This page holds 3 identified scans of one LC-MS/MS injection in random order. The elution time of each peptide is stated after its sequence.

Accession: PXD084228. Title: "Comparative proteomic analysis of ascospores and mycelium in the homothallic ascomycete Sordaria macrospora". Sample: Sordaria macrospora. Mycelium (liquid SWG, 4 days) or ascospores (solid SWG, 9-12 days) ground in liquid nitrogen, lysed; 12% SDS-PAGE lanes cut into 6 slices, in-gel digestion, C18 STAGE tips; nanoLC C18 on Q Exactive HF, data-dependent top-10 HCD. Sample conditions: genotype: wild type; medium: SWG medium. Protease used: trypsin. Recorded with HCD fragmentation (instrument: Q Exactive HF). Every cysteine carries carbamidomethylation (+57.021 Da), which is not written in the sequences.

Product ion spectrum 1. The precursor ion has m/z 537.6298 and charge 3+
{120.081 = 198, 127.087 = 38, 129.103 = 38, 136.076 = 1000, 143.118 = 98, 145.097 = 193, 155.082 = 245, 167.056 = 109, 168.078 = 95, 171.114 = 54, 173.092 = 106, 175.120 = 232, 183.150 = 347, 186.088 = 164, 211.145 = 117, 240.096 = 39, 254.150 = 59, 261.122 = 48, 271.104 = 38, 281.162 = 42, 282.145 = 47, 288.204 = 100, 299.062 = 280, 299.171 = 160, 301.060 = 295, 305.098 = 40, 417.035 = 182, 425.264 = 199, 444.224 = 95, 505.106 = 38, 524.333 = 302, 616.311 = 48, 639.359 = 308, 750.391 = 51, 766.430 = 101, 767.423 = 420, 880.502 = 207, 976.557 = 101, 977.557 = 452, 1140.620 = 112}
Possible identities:
1. ATQGIYPLQN[+0.9840]VHIR | 99%
Fragment matches: Y immonium 136.08 | internal GI-CO 143.12 | a2 145.10 | b2-H2O 155.08 | internal GI 171.11 | b2 173.09 | y1 175.12 | internal PL-CO 183.15 | internal QG 186.09 | internal PL 211.15 | internal YP 261.12 | y2 288.20 | internal QGI 299.17 | y3 425.26 | y4 524.33 | b6-H2O 616.31 | y5 639.36 | y6-NH3 750.39 | y6 767.42 | y7 880.50 | y8 977.56 | y9 1140.62
Elution time: 37.5 minutes

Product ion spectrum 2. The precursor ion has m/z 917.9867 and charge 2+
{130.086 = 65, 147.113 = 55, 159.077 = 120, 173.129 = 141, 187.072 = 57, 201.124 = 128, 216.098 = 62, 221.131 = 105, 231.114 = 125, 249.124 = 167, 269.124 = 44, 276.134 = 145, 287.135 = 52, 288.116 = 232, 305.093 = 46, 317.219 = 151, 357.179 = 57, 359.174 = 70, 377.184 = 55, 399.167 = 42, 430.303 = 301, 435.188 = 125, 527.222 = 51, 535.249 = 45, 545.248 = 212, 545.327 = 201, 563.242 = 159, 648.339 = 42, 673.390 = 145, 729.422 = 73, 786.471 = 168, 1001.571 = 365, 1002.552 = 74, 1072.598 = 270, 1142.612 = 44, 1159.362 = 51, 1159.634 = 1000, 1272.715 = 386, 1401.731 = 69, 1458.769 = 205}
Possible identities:
1. GAFTGEISASQLQDLGIK | 99%
Fragment matches: y1-NH3 130.09 | y1 147.11 | internal TG 159.08 | internal IS-CO 173.13 | internal GE 187.07 | internal IS 201.12 | internal SQ 216.10 | internal FT-CO 221.13 | internal FT-H2O 231.11 | internal FT 249.12 | internal ASQ-H2O 269.12 | b3 276.13 | internal ASQ 287.14 | y3 317.22 | internal LQD 357.18 | b4-H2O 359.17 | b4 377.18 | y4 430.30 | internal FTGE 435.19 | a6 535.25 | y5 545.33 | b6 563.24 | y6 673.39 | y7 786.47 | y9 1001.57 | y10 1072.60 | y11-NH3 1142.61 | y11 1159.63 | y12 1272.72 | y13 1401.73 | y14 1458.77
Elution time: 59.6 minutes

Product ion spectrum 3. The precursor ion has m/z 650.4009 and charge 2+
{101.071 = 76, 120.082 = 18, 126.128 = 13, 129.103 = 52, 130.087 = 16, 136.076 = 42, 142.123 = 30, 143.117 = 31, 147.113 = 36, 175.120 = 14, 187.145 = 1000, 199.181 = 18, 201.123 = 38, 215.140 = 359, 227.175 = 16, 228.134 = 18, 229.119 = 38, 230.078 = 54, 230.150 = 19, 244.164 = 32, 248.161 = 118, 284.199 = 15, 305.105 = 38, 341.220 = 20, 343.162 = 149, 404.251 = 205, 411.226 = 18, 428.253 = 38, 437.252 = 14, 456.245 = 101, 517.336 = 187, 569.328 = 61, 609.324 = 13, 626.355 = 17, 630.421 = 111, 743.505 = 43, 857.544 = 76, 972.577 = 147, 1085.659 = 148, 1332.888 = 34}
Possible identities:
1. TLIN[+0.9840]NLIIGVTK | 98%
Fragment matches: y1-H2O 129.10 | y1-NH3 130.09 | y1 147.11 | a2 187.15 | internal LI-CO 199.18 | internal VT 201.12 | b2 215.14 | internal LI 227.18 | internal NL 228.13 | internal IN[+0.9840] 229.12 | internal N[+0.9840]N 230.08 | y2-H2O 230.15 | y2 248.16 | internal IIG 284.20 | internal NLI 341.22 | internal IN[+0.9840]N 343.16 | y4 404.25 | internal LIN[+0.9840]N 456.25 | y5 517.34 | y6 630.42 | y7 743.51 | y8 857.54 | y9 972.58 | y10 1085.66
Elution time: 69.6 minutes